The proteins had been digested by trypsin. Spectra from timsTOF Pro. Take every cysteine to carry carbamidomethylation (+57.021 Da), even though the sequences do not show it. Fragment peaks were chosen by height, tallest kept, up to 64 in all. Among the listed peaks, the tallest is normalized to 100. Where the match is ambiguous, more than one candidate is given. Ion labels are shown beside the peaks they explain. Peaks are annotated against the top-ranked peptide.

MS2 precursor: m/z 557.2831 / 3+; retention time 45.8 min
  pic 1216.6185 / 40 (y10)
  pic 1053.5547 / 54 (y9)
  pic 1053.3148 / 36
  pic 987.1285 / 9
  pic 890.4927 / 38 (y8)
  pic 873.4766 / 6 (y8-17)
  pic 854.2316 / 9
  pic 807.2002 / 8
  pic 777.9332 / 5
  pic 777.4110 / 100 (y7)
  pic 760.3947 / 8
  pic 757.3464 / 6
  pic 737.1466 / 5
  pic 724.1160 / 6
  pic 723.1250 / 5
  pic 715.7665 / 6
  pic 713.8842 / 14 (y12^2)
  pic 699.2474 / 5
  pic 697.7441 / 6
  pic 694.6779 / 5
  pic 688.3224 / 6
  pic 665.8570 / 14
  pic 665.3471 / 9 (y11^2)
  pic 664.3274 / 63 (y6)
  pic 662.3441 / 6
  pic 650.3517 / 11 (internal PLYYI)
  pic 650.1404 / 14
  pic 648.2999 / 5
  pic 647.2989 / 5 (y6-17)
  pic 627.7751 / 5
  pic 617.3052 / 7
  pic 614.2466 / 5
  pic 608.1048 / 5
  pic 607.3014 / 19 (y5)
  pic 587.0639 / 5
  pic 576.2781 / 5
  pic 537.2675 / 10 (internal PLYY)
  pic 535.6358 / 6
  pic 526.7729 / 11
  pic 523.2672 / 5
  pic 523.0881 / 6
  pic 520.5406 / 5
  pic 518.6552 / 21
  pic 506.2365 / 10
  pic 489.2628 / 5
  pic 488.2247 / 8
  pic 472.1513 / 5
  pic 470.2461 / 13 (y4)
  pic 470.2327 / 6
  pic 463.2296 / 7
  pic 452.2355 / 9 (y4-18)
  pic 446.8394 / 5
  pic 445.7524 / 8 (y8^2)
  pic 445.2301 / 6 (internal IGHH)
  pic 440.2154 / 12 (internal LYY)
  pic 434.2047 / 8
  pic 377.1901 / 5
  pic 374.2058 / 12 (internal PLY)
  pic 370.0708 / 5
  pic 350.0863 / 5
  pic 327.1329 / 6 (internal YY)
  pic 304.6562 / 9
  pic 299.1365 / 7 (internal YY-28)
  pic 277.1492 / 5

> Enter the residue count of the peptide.
Number of residues: 14.

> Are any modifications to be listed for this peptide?
The answer is no.

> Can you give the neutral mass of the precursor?
It comes to 1668.827 Da, via (m/z − 1.00728) × 3.

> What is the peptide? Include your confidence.
NEPLYYIIGHHSAR
Certainty: 0.99

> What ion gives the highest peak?
The peak at m/z 777.4110 is assigned to y7, which represents the last 7 residues (IGHHSAR), charge 1+.

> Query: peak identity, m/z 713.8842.
The signal at m/z 713.8842 is annotated y12^2: the last 12 residues (PLYYIIGHHSAR), charge 2+.